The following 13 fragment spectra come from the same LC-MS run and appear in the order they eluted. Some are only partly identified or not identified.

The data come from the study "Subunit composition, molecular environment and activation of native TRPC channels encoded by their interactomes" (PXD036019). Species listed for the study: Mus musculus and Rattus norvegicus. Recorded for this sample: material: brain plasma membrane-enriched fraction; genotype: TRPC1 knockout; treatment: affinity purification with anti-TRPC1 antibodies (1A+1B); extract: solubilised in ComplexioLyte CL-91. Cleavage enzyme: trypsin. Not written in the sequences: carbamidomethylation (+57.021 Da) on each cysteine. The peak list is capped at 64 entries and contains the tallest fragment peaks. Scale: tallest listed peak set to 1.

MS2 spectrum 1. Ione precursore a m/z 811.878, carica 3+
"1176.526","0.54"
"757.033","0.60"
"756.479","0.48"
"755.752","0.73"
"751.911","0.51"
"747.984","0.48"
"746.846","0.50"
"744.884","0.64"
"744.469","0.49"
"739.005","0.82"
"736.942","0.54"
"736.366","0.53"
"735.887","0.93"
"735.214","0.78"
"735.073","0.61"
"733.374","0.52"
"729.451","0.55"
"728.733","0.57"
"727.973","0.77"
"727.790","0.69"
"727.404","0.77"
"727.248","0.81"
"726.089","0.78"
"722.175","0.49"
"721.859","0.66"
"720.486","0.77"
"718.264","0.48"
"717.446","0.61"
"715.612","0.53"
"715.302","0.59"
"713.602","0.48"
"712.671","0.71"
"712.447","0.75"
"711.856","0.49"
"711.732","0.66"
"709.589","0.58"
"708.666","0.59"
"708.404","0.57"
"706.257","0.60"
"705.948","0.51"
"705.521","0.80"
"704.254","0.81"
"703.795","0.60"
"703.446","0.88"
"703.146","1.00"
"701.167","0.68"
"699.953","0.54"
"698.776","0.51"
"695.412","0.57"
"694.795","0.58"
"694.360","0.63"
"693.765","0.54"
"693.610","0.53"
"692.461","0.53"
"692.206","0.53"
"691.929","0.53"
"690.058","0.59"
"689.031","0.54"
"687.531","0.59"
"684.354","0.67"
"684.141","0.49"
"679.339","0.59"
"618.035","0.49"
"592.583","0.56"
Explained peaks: none
Peptide: no peptide assigned

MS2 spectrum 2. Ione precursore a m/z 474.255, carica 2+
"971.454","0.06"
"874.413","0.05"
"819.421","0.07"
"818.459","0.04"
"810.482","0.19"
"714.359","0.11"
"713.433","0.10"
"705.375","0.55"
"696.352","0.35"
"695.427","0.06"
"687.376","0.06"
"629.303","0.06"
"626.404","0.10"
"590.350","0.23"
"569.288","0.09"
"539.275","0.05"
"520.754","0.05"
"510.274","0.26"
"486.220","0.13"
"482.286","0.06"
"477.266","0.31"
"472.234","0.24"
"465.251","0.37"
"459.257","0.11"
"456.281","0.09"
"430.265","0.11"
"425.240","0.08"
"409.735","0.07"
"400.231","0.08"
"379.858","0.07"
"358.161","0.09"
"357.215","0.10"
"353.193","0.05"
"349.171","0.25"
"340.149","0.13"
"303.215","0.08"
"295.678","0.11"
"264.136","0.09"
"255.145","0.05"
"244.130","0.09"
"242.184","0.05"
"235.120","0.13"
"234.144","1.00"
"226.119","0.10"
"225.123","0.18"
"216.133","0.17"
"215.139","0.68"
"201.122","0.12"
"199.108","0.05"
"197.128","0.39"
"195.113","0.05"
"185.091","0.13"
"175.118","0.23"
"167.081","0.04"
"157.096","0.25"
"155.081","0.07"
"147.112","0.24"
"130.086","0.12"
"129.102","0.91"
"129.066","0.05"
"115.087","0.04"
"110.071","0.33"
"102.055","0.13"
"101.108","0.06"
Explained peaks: 101.108 immonium K; 102.055 a1+; 129.102 y1-H2O+; 130.086 y1-NH3+; 147.112 y1+; 215.139 a2+; 216.133 y2-H2O+; 225.123 b2-H2O+; 234.144 y2+; 242.184 internal-IK; 244.130 internal-KD; 295.678 y5++; 340.149 b3-H2O+; 349.171 y3+; 353.193 y6++; 357.215 internal-DIK; 358.161 b3+; 409.735 y7++; 459.257 y4-H2O+; 465.251 precursor-H2O++; 472.234 internal-DIKD; 477.266 y4+; 590.350 y5+; 696.352 b6-H2O+; 705.375 y6+; 714.359 b6+; 818.459 y7+
Peptide: ELDIKDSK (confidence 99%)
Calculated mass: 946.4971 Da | Explained intensity: 63%

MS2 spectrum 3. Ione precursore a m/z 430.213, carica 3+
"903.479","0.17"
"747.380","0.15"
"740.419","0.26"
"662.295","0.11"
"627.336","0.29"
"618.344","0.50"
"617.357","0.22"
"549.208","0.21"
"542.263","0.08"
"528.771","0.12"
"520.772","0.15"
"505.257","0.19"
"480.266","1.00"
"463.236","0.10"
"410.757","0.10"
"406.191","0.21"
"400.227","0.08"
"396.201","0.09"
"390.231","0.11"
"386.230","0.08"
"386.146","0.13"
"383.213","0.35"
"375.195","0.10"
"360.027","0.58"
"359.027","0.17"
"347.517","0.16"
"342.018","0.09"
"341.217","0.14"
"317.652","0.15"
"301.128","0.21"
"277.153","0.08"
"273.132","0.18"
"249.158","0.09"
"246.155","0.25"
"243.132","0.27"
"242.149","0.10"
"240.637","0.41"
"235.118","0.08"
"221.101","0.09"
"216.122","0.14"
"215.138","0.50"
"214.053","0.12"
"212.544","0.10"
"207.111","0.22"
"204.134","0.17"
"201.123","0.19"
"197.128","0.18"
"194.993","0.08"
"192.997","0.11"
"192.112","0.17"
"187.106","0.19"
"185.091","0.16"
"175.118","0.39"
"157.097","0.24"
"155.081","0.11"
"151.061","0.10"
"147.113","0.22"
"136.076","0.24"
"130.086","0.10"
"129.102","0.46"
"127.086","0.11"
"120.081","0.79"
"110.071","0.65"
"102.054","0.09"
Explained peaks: 110.071 immonium H; 120.081 immonium F; 136.076 immonium Y; 175.118 y1+; 185.091 b2-CH4SO+; 192.112 y3++; 235.118 internal-PH; 240.637 y4++; 246.155 y2+; 249.158 internal-YI-CO; 273.132 internal-HY-CO; 277.153 internal-YI; 301.128 internal-HY; 347.517 y8+++; 383.213 y3+; 386.146 b3+; 463.236 y4-NH3+; 480.266 y4+; 520.772 y8++; 549.208 b4+; 627.336 y5+; 662.295 b5+; 740.419 y6+; 903.479 y7+
Peptide: TM[+15.9949]HYIFPHAR (confidence 99%)
Calculated mass: 1287.6183 Da | Explained intensity: 49%

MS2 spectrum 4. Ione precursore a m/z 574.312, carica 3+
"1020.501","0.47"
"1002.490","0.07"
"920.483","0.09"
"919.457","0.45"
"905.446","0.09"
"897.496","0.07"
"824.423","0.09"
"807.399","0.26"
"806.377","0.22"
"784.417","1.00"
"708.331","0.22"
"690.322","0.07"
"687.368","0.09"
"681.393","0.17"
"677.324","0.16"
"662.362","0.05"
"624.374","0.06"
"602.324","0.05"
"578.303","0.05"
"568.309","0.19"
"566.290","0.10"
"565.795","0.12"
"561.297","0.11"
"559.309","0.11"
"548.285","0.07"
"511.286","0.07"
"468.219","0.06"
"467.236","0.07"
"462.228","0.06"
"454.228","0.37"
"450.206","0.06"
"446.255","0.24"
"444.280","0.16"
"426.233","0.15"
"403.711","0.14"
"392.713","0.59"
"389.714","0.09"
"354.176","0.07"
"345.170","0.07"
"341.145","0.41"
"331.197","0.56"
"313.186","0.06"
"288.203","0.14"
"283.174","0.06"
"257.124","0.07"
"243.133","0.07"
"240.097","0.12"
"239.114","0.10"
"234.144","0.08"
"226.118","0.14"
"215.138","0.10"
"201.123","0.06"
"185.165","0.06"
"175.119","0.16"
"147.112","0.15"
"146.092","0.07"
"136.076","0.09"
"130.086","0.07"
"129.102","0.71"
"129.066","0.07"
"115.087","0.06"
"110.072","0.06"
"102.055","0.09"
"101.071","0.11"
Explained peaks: 101.071 a1+; 102.055 immonium E; 129.102 y1-H2O+; 130.086 y1-NH3+; 147.112 y1+; 226.118 internal-PQ; 234.144 y2+; 239.114 b2-H2O+; 240.097 b2-NH3+; 257.124 b2+; 283.174 internal-PGK; 313.186 y3-H2O+; 331.197 y3+; 341.145 internal-PQD; 354.176 b7-H2O++; 392.713 y7++; 403.711 b8-H2O++; 444.280 y4+; 450.206 b5-H2O+; 454.228 internal-IPQD; 468.219 b5+; 511.286 internal-PGKEV; 559.309 y5+; 568.309 precursor-H2O+++; 578.303 b6-H2O+; 624.374 internal-PGKEVI; 687.368 y6+; 708.331 b7-NH3+; 784.417 y7+; 807.399 b8-NH3+; 824.423 b8+; 897.496 y8+; 920.483 b9-NH3+
Peptide: QQGPGKEVIPQDIPSK (confidence 99%)
Calculated mass: 1719.9155 Da | Explained intensity: 63%

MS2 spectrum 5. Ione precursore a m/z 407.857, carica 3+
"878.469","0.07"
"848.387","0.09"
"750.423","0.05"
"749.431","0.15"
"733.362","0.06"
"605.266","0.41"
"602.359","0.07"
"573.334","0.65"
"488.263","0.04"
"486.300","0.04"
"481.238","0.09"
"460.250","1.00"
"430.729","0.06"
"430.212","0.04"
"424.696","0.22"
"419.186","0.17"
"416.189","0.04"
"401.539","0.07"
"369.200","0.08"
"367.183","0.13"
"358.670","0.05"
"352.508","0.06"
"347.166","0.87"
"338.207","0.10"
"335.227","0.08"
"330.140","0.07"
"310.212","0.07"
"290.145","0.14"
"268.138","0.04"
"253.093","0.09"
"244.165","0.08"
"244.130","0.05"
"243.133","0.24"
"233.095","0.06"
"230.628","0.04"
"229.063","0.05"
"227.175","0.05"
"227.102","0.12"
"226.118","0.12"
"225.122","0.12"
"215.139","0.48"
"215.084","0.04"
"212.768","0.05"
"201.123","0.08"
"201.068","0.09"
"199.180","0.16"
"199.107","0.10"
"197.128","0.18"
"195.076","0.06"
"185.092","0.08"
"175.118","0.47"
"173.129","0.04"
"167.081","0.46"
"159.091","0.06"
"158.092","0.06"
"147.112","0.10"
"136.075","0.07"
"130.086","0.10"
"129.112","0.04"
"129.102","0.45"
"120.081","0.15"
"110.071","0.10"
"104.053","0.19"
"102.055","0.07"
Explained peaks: none
Peptide: unknown

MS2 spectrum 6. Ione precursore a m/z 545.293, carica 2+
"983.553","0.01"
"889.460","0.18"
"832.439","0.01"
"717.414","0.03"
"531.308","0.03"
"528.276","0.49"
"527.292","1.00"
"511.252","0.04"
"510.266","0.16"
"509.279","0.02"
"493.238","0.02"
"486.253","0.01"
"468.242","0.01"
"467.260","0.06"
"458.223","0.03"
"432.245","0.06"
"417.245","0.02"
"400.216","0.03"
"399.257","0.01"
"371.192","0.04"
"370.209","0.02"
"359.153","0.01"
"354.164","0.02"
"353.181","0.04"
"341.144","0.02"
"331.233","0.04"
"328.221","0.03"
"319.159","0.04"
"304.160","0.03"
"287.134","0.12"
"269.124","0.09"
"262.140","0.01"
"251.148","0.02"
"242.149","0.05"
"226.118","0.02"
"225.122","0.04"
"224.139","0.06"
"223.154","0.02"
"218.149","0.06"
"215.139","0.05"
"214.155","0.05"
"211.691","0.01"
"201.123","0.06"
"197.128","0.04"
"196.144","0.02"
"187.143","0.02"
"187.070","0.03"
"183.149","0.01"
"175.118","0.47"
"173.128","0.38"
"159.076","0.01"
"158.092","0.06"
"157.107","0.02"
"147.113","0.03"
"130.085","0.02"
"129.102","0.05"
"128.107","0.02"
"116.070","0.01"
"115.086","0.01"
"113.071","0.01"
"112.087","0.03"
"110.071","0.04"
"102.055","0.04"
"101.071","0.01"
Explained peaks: 129.102 y1-H2O+; 130.085 y1-NH3+; 147.113 y1+; 173.128 a2+; 201.123 b2+; 262.140 y2+; 319.159 y3+; 432.245 y4+; 531.308 y5+; 717.414 y7+; 832.439 y8+; 889.460 y9+
Peptide: SIGDSVVIGDK (confidence 98%)
Calculated mass: 1088.5714 Da | Explained intensity: 20%

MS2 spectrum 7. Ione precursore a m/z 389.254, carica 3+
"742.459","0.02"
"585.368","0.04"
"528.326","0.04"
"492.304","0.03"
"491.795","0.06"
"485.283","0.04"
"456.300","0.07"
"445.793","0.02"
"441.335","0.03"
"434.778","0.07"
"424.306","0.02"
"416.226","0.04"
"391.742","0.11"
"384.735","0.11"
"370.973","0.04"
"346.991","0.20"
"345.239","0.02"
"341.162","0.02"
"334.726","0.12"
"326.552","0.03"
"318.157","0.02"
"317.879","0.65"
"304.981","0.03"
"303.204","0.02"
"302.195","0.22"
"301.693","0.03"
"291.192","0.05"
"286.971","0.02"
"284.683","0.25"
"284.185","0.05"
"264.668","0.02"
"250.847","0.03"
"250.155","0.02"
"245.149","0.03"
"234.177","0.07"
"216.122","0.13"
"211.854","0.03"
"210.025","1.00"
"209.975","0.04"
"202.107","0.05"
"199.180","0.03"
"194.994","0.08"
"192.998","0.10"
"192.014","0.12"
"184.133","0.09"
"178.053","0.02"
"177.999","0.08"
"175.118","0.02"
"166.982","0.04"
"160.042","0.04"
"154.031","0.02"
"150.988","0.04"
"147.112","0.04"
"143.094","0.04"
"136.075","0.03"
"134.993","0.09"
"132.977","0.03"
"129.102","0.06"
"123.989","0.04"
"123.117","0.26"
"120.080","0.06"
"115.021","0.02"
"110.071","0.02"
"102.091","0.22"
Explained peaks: none
Peptide: unidentified

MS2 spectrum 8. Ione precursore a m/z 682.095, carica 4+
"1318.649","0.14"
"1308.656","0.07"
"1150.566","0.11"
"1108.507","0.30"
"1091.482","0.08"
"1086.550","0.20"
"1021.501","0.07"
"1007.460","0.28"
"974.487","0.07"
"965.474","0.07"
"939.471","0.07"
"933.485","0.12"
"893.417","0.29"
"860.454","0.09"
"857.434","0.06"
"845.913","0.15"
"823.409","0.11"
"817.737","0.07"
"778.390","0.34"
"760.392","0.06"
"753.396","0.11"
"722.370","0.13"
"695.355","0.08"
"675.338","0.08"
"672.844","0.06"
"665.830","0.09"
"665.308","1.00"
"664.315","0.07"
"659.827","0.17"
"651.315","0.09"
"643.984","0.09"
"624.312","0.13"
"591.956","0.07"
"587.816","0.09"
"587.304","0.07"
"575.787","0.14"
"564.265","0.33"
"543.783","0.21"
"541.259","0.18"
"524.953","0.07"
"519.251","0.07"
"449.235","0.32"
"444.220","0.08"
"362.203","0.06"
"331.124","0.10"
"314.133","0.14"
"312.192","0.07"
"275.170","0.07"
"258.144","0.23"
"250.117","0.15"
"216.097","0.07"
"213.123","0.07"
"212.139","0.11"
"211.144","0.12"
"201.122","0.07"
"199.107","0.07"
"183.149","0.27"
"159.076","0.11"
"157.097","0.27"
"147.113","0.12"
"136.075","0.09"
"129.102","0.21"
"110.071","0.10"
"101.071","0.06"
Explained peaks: 101.071 immonium Q; 110.071 immonium H; 129.102 a2+; 147.113 y1+; 157.097 b2+; 159.076 internal-GT; 183.149 internal-LP-CO; 199.107 internal-TP; 211.144 internal-LP; 216.097 internal-TN; 258.144 b3+; 275.170 y2+; 312.192 internal-PIT; 314.133 internal-PTD; 331.124 internal-TND; 362.203 y3+; 449.235 y4+; 519.251 b10++; 541.259 internal-PITND; 564.265 y5+; 651.315 y12-NH3++; 659.827 y12++; 665.308 y6+; 695.355 b13-H2O++; 760.392 y7-H2O+; 778.390 y7+; 817.737 b23+++; 823.409 y22+++; 893.417 y8+; 965.474 b18-H2O++; 974.487 b18++; 1007.460 y9+; 1021.501 y18++; 1091.482 y10-NH3+; 1108.507 y10+; 1318.649 y12+
Peptide: VGTPTDIHSEKELPITNDITDSSQK (confidence 99%)
Calculated mass: 2724.3454 Da | Explained intensity: 69%

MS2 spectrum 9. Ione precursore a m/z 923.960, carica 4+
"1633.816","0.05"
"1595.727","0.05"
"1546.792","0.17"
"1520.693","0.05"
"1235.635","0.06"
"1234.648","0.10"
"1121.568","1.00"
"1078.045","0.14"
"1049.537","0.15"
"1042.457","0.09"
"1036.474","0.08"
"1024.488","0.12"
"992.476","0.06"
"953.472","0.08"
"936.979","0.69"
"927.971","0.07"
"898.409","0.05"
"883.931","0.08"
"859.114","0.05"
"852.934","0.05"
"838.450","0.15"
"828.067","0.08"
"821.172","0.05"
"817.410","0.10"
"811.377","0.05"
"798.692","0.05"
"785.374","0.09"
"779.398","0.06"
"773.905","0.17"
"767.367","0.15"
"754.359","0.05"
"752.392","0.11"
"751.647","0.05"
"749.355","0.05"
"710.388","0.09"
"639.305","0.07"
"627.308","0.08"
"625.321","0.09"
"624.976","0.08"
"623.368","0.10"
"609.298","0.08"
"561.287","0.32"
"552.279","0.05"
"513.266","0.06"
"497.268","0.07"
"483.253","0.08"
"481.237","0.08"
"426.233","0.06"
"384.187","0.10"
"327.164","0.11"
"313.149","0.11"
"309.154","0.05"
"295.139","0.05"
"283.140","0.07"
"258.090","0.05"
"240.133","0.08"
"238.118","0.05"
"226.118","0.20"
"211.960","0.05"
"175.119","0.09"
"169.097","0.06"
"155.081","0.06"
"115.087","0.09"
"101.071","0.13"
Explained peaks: 101.071 immonium Q; 155.081 internal-PG; 169.097 internal-PA; 175.119 y1+; 226.118 internal-PQ; 240.133 internal-PAA; 258.090 internal-PC; 283.140 internal-GPQ; 295.139 internal-PSQ-H2O; 313.149 internal-PSQ; 327.164 internal-PAAS; 384.187 internal-QGTP; 426.233 internal-PSQL; 481.237 b6-H2O+; 483.253 internal-PGSIQ; 497.268 internal-PGTQL; 552.279 y10-H2O++; 561.287 y10++; 609.298 b7-H2O+; 623.368 y5+; 627.308 b7+; 710.388 y6+; 767.367 b9-H2O+; 773.905 y14++; 785.374 b9+; 817.410 y15++; 838.450 y7+; 852.934 y16++; 927.971 y18-H2O++; 936.979 y18++; 953.472 y8+; 1042.457 b11+; 1049.537 y20++; 1078.045 y21++; 1121.568 y10+; 1234.648 y11+; 1235.635 y11+ 13C; 1520.693 b16-H2O+; 1546.792 y14+; 1595.727 b17+; 1633.816 y15+
Peptide: GSPGSIQGTPCPGTQLGPQPAASPSQLPADQSPHTLR (confidence 90%)
Calculated mass: 3691.8013 Da | Explained intensity: 78%

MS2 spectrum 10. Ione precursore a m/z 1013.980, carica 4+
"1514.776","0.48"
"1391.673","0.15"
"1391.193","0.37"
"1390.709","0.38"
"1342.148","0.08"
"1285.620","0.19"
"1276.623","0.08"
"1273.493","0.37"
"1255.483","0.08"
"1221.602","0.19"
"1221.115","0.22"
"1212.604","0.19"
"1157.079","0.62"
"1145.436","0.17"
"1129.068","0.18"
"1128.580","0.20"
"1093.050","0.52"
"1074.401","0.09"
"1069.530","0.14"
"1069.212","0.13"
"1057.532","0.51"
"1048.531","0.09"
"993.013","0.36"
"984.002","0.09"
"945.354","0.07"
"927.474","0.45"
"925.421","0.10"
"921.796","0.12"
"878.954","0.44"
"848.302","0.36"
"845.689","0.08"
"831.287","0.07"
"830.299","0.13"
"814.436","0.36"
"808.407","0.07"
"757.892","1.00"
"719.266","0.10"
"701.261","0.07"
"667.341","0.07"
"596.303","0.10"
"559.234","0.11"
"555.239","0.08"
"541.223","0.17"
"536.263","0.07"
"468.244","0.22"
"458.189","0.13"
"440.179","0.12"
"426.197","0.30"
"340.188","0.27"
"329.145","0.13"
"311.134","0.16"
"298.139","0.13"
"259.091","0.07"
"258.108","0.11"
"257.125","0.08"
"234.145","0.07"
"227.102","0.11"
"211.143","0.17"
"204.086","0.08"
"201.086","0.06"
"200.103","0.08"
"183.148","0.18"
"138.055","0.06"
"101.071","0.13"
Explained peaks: 101.071 immonium Q; 183.148 internal-PL-CO; 200.103 internal-AQ; 201.086 b2+; 211.143 internal-PL; 227.102 internal-EP; 234.145 y2+; 257.125 internal-QGA; 258.108 internal-QE; 259.091 internal-EE; 298.139 internal-PEA; 311.134 b3-H2O+; 329.145 b3+; 340.188 internal-PLE; 426.197 internal-PEAQ; 440.179 b4-H2O+; 458.189 b4+; 468.244 internal-QPLE; 536.263 y5+; 541.223 b5-H2O+; 559.234 b5+; 596.303 internal-PLEQGA; 701.261 b6-H2O+; 719.266 b6+; 757.892 y14++; 814.436 y15++; 830.299 b7-H2O+; 831.287 b7-NH3+; 848.302 b7+; 878.954 y16++; 927.474 y26+++; 945.354 b8+; 984.002 y18-H2O++; 993.013 y18++; 1048.531 y19-H2O++; 1057.532 y19++; 1069.212 y30+++; 1069.530 y30+++ 13C; 1074.401 b9+; 1093.050 y20++; 1128.580 y21++; 1129.068 y21++ 13C; 1145.436 b10+; 1157.079 y22++; 1212.604 y23-NH3++; 1221.115 y23++; 1221.602 y23++ 13C; 1255.483 b11-H2O+; 1273.493 b11+; 1276.623 y24-H2O++; 1285.620 y24++; 1342.148 y25++; 1390.709 y26++; 1391.193 y26++ 13C; 1391.673 y26++ 13C2; 1514.776 y14+
Peptide: EAQETCEPEAQPLEQGAAEEVELPGTEERPVLSSQSK (confidence 99%)
Calculated mass: 4051.8804 Da | Explained intensity: 95%

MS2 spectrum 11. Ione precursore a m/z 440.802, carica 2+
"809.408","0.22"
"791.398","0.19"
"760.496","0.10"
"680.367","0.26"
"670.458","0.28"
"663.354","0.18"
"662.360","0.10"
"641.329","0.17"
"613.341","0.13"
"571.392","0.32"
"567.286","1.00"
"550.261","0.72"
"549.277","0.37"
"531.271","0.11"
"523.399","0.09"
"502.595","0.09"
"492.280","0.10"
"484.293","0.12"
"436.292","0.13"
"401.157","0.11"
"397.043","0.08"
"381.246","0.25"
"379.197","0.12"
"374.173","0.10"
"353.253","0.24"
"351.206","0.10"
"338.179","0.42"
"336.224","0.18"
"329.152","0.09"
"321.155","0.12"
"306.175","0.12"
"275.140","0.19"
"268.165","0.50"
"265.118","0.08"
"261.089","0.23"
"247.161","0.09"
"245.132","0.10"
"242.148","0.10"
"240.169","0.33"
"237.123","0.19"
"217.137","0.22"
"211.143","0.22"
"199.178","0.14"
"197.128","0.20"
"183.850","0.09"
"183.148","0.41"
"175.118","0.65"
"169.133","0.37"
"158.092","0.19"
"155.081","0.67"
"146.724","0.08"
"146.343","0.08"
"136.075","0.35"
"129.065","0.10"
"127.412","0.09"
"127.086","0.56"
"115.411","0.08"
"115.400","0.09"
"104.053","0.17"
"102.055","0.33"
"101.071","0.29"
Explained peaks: none
Peptide: no confident match
Part of the spectrum fits: GPILMELQTYR (3+, m/z 440.90): 155.081 b2+; 175.118 y1+; 268.165 b3+; 338.179 y2+; 381.246 b4+; 567.286 y4+; 641.329 b6+; 680.367 y5+; 809.408 y6+

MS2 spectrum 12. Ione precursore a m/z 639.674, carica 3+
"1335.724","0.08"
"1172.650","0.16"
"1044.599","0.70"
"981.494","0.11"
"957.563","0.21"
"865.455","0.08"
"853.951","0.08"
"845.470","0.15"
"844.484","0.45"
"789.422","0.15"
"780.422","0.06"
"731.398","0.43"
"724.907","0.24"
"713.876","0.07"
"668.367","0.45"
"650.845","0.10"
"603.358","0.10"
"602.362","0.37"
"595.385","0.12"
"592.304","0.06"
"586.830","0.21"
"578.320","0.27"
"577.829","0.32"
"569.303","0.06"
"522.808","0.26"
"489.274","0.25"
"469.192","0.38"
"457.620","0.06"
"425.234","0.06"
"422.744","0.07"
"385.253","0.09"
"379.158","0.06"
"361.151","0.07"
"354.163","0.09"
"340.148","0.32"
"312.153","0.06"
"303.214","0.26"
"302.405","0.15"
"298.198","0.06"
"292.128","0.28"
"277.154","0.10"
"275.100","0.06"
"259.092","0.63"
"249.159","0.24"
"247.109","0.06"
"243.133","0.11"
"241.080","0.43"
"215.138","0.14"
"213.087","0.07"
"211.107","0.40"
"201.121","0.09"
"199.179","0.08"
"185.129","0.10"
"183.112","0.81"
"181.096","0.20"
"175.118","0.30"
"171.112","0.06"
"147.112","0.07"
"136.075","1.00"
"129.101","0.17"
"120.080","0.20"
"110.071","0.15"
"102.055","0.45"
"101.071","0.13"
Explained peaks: 101.071 immonium Q; 102.055 immonium E; 136.075 immonium Y; 171.112 internal-LG; 175.118 y1+; 183.112 a2+; 201.121 internal-SL; 211.107 b2+; 215.138 internal-EL-CO; 241.080 internal-EE-H2O; 243.133 internal-EL; 249.159 internal-LY-CO; 259.092 internal-EE; 277.154 internal-LY; 292.128 internal-YQ; 303.214 y2+; 312.153 a3+; 340.148 b3+; 361.151 internal-YQS-H2O; 379.158 internal-YQS; 422.744 y7++; 469.192 b4+; 489.274 y4+; 522.808 y9++; 577.829 y10-H2O++; 578.320 y10-NH3++; 586.830 y10++; 602.362 y5+; 603.358 y5+ 13C; 668.367 y11++; 724.907 y12++; 731.398 y6+; 780.422 y13-H2O++; 789.422 y13++; 844.484 y7+; 853.951 y14++; 957.563 y8+; 1044.599 y9+; 1172.650 y10+; 1335.724 y11+
Peptide: [-17.0265]-QVEELYQSLLELGEKR (confidence 90%)
Calculated mass: 1915.9891 Da | Explained intensity: 82%

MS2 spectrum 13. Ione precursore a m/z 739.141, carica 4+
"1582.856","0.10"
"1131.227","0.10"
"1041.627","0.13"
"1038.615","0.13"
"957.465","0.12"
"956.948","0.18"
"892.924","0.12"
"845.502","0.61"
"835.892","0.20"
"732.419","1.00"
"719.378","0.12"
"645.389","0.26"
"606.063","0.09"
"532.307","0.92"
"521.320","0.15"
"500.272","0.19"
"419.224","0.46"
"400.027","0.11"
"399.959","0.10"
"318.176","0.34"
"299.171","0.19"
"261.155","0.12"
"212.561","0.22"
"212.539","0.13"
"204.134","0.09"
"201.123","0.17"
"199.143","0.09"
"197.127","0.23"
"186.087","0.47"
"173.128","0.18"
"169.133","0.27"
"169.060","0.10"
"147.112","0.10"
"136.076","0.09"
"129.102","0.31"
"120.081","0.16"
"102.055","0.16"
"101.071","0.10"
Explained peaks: 101.071 immonium Q; 102.055 immonium E; 129.102 y1-H2O+; 147.112 y1+; 169.060 b2-NH3+; 169.133 internal-PV-CO; 173.128 internal-LS-CO; 186.087 b2+; 197.127 internal-PV; 201.123 internal-LS; 204.134 y2+; 261.155 y3+; 299.171 b3+; 318.176 y4+; 419.224 y5+; 500.272 internal-KEIE; 521.320 y11++; 532.307 y6+; 645.389 y7+; 732.419 y8+; 835.892 b15++; 845.502 y9+; 956.948 b17++; 957.465 b17++ 13C; 1041.627 y11+
Peptide: ANLQDSGEQDELLKEIEPVLSILTGGGK (confidence 90%)
Calculated mass: 2952.5292 Da | Explained intensity: 82%